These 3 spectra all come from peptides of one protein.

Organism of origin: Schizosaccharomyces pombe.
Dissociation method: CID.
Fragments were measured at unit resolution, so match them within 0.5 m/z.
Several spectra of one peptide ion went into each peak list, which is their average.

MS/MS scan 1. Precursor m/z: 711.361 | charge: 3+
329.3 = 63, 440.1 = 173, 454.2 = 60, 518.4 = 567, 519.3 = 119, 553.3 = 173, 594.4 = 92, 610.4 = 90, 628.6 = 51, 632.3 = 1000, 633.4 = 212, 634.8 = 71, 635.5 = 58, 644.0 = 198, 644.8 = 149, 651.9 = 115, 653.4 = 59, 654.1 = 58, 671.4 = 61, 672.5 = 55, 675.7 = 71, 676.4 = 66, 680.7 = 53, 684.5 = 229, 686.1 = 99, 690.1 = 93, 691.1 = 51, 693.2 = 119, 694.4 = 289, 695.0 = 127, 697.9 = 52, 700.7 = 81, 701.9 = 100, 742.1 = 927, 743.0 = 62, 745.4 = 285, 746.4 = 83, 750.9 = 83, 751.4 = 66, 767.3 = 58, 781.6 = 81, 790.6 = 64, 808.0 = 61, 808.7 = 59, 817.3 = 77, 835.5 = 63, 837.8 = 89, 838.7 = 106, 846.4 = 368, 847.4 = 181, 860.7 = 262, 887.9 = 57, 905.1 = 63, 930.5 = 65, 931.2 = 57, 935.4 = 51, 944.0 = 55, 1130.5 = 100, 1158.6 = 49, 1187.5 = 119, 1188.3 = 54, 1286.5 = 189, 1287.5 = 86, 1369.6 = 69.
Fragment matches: 440.1 b4, 518.4 y4, 519.3 y4 13C, 553.3 b5, 594.4 b11^2+, 632.3 y5, 633.4 y5 13C, 634.8 b12-H2O^2+, 644.0 b12^2+, 694.4 b13^2+, 742.1 b14-H2O^2+, 745.4 y6, 746.4 y6 13C, 750.9 b14^2+, 767.3 b7, 790.6 y14^2+, 808.0 b15^2+, 846.4 y7, 847.4 y7 13C, 1130.5 b10, 1187.5 b11, 1188.3 b11 13C, 1286.5 b12, 1287.5 b12 13C, 1369.6 b13-H2O
Suggested sequence: DPQVIVDSFEGVTLNPVM[Oxidation]R
Match probability: 99%
Alternatives: none found

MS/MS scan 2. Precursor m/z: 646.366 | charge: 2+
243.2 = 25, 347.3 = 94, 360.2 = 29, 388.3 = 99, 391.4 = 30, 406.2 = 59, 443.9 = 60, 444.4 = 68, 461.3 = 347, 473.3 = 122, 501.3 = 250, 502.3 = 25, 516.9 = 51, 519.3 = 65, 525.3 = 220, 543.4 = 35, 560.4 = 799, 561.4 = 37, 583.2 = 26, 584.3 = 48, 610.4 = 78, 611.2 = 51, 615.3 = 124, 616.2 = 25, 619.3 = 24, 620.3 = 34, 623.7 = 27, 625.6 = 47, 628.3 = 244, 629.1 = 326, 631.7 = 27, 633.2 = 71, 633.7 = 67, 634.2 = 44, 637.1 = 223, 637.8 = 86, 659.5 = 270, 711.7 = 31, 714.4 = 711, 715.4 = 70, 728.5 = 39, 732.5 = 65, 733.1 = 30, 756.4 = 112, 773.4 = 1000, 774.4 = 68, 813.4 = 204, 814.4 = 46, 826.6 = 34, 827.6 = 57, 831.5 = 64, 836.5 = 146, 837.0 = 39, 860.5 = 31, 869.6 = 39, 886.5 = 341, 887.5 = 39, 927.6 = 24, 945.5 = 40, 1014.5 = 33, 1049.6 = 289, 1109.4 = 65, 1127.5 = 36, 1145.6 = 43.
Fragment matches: 347.3 y3, 388.3 b3-H2O, 406.2 b3, 461.3 y4, 501.3 b4-H2O, 502.3 b4-H2O 13C, 519.3 b4, 525.3 y9^2+, 543.4 y5-NH3, 560.4 y5, 561.4 y5 13C, 615.3 b5-H2O, 633.2 b5, 637.1 prec-H2O^2+, 659.5 y6, 714.4 b6-H2O, 732.5 b6, 756.4 y7-NH3, 773.4 y7, 774.4 y7 13C, 813.4 b7-H2O, 831.5 b7, 869.6 y8-NH3, 886.5 y8, 887.5 y8 13C, 927.6 b8-H2O, 945.5 b8, 1014.5 b9-H2O, 1049.6 y9, 1127.5 b10-H2O
Suggested sequence: ELYINVVNSLK
Match probability: 99%
Alternatives: none found

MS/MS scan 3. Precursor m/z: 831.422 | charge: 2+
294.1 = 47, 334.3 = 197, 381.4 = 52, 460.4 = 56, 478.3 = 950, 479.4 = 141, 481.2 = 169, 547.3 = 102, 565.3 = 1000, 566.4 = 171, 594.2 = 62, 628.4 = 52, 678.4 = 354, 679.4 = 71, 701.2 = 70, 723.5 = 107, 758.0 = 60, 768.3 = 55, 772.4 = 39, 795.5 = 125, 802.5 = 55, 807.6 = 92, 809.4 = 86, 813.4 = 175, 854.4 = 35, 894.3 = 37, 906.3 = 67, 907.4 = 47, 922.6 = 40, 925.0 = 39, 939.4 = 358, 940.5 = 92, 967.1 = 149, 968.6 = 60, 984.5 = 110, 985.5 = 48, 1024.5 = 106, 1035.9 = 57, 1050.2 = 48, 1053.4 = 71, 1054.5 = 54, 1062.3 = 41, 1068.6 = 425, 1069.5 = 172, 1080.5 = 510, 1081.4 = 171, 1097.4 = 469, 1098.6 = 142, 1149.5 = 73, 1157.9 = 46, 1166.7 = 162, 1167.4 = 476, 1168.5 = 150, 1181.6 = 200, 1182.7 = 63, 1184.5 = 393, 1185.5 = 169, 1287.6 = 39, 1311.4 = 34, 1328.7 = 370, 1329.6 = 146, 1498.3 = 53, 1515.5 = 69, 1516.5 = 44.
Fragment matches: 294.1 y2, 334.3 b2, 381.4 y3, 460.4 y4-H2O, 478.3 y4, 479.4 y4 13C, 481.2 b3, 547.3 y5-H2O, 565.3 y5, 566.4 y5 13C, 594.2 b4, 678.4 y6, 679.4 y6 13C, 723.5 b5, 758.0 y12^2+, 809.4 a6, 922.6 y8-NH3, 939.4 y8, 940.5 y8 13C, 984.5 b7, 985.5 b7 13C, 1068.6 y9, 1069.5 y9 13C, 1080.5 b8-NH3, 1081.4 b8-NH3 13C, 1097.4 b8, 1098.6 b8 13C, 1166.7 b9-H2O, 1181.6 y10, 1182.7 y10 13C, 1184.5 b9, 1185.5 b9 13C, 1328.7 y11, 1329.6 y11 13C
Suggested sequence: FWFIENFLSPSFK
Match probability: 99%
Alternatives: none found

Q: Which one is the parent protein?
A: UDP-glucose:glycoprotein glucosyltransferase (gpt1, Q09140).

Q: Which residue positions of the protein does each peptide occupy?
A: ELYINVVNSLK (71-81), DPQVIVDSFEGVTLNPVMR (1099-1117), FWFIENFLSPSFK (1189-1201).

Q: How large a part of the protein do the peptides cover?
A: That is 43 of 1448 residues, so 3%.